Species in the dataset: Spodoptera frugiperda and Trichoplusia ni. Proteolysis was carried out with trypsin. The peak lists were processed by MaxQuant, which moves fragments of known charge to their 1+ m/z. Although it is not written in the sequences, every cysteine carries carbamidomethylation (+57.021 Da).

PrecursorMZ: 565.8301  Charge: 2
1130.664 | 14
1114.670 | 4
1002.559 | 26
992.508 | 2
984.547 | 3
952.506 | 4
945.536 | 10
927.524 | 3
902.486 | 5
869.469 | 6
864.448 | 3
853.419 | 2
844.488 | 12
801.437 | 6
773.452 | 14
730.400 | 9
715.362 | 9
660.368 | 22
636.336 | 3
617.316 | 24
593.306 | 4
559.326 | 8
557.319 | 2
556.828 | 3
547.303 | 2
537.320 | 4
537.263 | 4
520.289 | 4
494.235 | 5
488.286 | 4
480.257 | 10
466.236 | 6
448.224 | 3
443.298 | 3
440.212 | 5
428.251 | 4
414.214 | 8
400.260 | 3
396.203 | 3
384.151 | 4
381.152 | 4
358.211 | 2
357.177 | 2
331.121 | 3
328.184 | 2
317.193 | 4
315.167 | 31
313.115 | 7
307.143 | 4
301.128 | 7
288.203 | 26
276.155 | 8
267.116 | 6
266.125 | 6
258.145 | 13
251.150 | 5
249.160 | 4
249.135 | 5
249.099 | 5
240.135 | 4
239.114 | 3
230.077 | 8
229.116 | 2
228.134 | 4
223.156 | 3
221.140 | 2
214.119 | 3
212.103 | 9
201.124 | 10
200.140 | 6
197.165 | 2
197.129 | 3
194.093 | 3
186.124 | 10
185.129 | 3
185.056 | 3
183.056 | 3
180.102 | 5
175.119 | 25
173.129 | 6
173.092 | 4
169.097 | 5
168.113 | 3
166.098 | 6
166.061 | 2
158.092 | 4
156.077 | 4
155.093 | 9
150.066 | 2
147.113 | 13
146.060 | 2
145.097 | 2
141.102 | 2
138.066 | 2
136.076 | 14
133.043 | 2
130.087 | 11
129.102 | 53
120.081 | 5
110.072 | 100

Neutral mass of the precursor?
Neutral mass = 2 × (m/z − 1.00728) = 1129.646 Da.

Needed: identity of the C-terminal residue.
The residue is arginine (R).

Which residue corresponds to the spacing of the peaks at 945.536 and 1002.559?
The residue mass of glycine (G) is 57.021, which matches the gap of 57.023.

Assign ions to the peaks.
y1	175.119
y2	288.203
y4	488.286
y6	660.368
y7	773.452
y8	844.488
y9	945.536
y10	1002.559
b2	186.124
b4	358.211
y1-NH3	158.092
y9-H2O	927.524
y10-H2O	984.547
b2-H2O	168.113
b2-NH3	169.097
precursor-H2O^2	556.828
precursor-NH3^2	557.319

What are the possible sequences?
KGTALTAAEIR
Certainty: confident, 99%

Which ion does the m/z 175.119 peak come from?
You are looking at y1 at m/z 175.119, which corresponds to the last residue (R), charge 1+.

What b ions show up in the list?
b2 and b4.